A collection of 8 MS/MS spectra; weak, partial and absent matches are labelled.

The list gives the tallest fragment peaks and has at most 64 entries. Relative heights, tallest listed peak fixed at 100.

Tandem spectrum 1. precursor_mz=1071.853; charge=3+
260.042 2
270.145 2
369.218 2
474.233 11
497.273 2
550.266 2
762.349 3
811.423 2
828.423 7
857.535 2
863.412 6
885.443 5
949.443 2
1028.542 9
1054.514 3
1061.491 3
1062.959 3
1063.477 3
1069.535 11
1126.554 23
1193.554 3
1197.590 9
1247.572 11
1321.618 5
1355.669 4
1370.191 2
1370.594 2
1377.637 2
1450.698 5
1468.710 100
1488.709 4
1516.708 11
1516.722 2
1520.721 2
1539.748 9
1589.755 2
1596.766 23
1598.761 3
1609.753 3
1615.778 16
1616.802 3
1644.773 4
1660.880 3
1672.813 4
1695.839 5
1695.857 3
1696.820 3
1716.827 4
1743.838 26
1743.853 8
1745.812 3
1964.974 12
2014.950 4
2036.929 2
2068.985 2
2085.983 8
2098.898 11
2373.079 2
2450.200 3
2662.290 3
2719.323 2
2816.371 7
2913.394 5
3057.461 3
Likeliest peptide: GPSGPPGPDGNKGEP(ox)GVVGAVGTAGP(ox)SGPSGLP(ox)GER (prob. 25%); else GPSGPP(ox)GPDGNKGEP(ox)GVVGAVGTAGPSGPSGLP(ox)GER (prob. 5%)
Ion assignments (top candidate):
270.15 → int P(ox)GV
369.22 → int P(ox)GVV
474.23 → y4
497.27 → int P(ox)GVVGA
550.27 → b7
762.35 → b9
828.42 → y8
863.41 → b20-H2O^2
885.44 → y9
1061.49 → b12
1193.55 → b28^2
1247.57 → b14
1488.71 → a17
1516.71 → b17
1598.76 → y18
1615.78 → b18
1672.81 → b19
1743.84 → b20

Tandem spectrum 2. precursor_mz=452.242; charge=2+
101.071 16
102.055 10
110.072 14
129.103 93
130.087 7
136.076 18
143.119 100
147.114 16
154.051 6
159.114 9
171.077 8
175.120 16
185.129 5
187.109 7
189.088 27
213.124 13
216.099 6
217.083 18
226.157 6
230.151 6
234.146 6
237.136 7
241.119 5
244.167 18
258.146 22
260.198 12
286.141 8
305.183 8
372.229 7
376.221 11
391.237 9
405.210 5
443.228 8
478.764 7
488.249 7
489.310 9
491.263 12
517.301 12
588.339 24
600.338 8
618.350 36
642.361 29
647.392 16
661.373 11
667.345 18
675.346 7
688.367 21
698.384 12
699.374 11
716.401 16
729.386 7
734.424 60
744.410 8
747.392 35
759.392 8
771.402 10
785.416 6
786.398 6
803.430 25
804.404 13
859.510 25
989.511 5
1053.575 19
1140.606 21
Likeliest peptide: (cam)-VEEIAASK (prob. 60%); else VE(cam)EIAASK (prob. 10%)
Ion assignments (top candidate):
102.06 → imm E
129.10 → a1
130.09 → y1-NH3
147.11 → y1
234.15 → y2
258.15 → a2
286.14 → b2
305.18 → y3
376.22 → y4
489.31 → y5
600.34 → y6-H2O
618.35 → y6
729.39 → y7-H2O
747.39 → y7

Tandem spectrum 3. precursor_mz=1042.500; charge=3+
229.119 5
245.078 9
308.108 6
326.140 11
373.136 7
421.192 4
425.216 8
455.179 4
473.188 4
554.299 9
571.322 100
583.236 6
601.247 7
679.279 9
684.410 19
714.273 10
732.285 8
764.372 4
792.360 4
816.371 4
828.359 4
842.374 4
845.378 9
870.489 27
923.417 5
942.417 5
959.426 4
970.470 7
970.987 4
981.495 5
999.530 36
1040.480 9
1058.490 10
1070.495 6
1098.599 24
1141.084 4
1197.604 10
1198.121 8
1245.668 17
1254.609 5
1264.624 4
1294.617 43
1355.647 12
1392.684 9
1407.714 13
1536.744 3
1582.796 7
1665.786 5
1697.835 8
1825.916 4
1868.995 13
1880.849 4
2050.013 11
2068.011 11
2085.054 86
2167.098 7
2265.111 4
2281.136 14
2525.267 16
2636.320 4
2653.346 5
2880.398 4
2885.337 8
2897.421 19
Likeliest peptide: EVDEQMLNVQNKN(deam)SSYFVEWIPNNVK (prob. 95%)
Ion assignments:
229.12 → b2
245.08 → int DE
326.14 → b3-H2O
373.14 → int DEQ
425.22 → int PNNV
455.18 → b4-H2O
473.19 → b4
554.30 → y5-NH3
571.32 → y5
583.24 → b5-H2O
601.25 → b5
684.41 → y6
714.27 → b6-H2O
732.29 → b6
828.36 → b7-NH3
845.38 → b7
870.49 → y7
959.43 → b8
970.47 → y16^2
999.53 → y8
1040.48 → b9-H2O
1058.49 → b9
1098.60 → y9
1141.08 → y19^2
1197.60 → y20^2
1245.67 → y10
1254.61 → y21-NH3^2
1582.80 → y13
1697.84 → y14
1825.92 → y15
1880.85 → b16
2050.01 → y17-H2O
2068.01 → y17
2167.10 → y18
2281.14 → y19
2525.27 → y21
2636.32 → y22-NH3
2653.35 → y22
2880.40 → y24-NH3
2897.42 → y24

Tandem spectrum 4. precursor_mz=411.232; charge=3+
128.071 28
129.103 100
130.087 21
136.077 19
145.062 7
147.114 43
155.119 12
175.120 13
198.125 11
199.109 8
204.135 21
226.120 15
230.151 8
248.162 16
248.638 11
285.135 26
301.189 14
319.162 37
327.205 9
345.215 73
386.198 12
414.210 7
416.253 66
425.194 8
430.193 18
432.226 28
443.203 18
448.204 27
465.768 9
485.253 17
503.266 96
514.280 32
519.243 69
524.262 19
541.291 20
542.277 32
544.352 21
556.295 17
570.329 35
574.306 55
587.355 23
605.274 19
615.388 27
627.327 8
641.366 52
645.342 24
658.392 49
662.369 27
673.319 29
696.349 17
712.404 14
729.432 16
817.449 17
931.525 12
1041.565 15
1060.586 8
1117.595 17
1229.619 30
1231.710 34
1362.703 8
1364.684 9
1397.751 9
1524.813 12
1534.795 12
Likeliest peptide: KTAMAAAK(carb)APTK (prob. 90%)
Ion assignments:
129.10 → y1-H2O
130.09 → y1-NH3
147.11 → y1
199.11 → int PT
230.15 → b2
248.16 → y2
301.19 → b3
327.21 → y3-H2O
345.22 → y3
416.25 → y4
432.23 → b4
485.25 → b5-H2O
503.27 → b5
556.30 → b6-H2O
570.33 → y5-NH3
574.31 → b6
587.36 → y5
627.33 → b7-H2O
641.37 → y6-NH3
645.34 → b7
658.39 → y6
712.40 → y7-NH3
729.43 → y7

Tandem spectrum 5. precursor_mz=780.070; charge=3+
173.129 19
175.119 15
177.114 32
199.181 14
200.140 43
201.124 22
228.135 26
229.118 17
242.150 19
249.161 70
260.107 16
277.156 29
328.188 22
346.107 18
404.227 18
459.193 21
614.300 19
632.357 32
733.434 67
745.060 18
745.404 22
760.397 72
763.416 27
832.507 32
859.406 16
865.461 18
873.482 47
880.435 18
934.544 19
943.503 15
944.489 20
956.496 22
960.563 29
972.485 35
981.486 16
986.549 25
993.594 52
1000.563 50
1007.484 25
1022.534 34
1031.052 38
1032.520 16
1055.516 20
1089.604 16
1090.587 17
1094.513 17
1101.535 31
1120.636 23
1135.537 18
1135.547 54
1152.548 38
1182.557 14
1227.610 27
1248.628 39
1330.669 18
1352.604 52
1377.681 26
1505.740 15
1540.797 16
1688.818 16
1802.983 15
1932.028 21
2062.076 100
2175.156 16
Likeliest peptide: YLEEERPFAIEQVTGMLLAK selected as M+1 (prob. 85%)
Ion assignments:
200.14 → y2-H2O
201.12 → y2-NH3
249.16 → a2
277.16 → b2
733.43 → y7
832.51 → y8
960.56 → y9
1022.53 → y18-NH3^2
1031.05 → y18^2
1089.60 → y10
1135.54 → b9
1248.63 → b10
1377.68 → b11
1505.74 → b12
1688.82 → b14-NH3
1802.98 → y16
1932.03 → y17

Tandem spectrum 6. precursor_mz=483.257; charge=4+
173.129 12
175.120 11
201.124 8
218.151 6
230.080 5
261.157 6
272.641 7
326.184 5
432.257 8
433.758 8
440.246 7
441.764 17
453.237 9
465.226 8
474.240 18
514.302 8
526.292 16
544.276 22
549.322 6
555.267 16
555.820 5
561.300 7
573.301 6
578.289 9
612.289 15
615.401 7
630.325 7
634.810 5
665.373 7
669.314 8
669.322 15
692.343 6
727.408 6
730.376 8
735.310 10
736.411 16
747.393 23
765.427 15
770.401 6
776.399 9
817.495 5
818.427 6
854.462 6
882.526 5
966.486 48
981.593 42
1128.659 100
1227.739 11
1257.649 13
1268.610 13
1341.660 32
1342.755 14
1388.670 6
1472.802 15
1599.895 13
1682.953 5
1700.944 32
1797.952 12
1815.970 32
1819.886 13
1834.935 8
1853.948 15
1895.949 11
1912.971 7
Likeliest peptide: NDTKEDVFVHQTAIK(cam)K (prob. 35%); else NDTKEDVFVH(cam)QTAIKK (prob. 35%)
Ion assignments (top candidate):
230.08 → b2
441.76 → y7^2
882.53 → y7
981.59 → y8
1128.66 → y9
1227.74 → y10
1342.76 → y11
1599.90 → y13
1700.94 → y14
1797.95 → y15-H2O
1815.97 → y15

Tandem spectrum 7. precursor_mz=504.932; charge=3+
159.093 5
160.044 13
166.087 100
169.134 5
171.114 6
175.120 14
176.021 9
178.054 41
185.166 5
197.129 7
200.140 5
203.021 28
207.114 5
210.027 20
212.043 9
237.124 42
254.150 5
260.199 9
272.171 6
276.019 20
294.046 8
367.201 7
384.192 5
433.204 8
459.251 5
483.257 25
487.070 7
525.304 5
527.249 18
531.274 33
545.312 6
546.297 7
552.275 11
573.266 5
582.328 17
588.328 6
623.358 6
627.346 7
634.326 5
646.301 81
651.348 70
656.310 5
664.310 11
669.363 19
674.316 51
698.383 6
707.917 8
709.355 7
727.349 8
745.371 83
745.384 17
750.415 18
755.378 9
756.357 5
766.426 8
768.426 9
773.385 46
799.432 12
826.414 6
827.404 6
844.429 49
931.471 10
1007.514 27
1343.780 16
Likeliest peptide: VPTANVSVVDLT(-h2o)C(cam)R (prob. 85%)
Ion assignments:
169.13 → a2
175.12 → y1
197.13 → b2
384.19 → int PTAN
483.26 → b5
531.27 → y4
582.33 → b6
646.30 → y5
651.35 → b7-H2O
669.36 → b7
745.37 → y6
750.42 → b8-H2O
768.43 → b8
827.40 → y7-NH3
931.47 → y8

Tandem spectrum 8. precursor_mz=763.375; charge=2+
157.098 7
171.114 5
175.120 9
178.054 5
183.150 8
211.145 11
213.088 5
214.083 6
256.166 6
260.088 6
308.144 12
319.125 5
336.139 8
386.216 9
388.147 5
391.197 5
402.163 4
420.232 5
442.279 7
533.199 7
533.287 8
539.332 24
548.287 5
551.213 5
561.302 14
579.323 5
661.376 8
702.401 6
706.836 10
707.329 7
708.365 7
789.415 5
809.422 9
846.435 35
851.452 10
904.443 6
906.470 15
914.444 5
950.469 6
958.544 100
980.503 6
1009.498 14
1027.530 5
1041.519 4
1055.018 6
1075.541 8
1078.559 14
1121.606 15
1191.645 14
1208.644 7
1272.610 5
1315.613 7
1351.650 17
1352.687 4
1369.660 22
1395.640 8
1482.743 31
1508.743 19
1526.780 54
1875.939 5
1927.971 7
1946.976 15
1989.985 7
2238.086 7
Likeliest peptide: LPDGYEFK(carb)FPNR (prob. 30%)
Ion assignments:
175.12 → y1
183.15 → a2
211.15 → b2
386.22 → y3
533.29 → y4
706.84 → y11^2
851.45 → y6
980.50 → y7
1315.61 → y10
1351.65 → b11
1395.64 → y11-NH3

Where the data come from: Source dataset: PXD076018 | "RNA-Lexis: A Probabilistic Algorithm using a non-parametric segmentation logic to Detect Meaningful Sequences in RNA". The sample was obtained from Homo sapiens. Digestion was done with trypsin. Mass spectrometer used: Orbitrap Exploris 480. Charge deconvolution was applied to those fragments whose charge was readable.